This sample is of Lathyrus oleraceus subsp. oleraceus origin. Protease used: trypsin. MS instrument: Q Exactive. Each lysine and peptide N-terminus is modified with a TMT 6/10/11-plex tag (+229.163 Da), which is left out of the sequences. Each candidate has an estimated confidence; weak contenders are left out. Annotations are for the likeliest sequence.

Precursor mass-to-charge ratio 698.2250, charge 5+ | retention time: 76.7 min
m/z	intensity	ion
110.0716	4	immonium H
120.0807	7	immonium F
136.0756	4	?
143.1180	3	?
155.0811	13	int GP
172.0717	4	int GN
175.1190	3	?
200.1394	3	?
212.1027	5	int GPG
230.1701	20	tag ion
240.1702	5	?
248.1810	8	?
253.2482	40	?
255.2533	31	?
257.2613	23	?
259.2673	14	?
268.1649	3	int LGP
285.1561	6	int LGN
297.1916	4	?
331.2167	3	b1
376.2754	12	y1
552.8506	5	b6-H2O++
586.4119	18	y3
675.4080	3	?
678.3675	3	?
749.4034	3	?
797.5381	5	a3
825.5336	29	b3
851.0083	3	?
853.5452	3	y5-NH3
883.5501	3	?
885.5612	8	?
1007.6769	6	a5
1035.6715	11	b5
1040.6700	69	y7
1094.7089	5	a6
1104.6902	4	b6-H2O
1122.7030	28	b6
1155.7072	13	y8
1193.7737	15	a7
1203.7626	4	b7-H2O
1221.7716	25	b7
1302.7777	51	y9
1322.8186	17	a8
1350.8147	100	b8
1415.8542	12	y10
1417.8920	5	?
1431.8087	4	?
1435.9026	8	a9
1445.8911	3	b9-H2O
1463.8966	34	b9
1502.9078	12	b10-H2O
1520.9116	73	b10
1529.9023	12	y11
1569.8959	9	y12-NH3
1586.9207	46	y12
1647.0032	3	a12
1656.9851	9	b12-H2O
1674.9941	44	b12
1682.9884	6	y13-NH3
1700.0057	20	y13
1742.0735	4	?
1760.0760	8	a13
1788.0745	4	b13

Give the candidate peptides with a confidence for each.
* THKPLSVELGPGILGNIFDGIQRPLK	0.99

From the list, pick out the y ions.
y1, y3, y7, y8, y9, y10, y11, y12 and y13.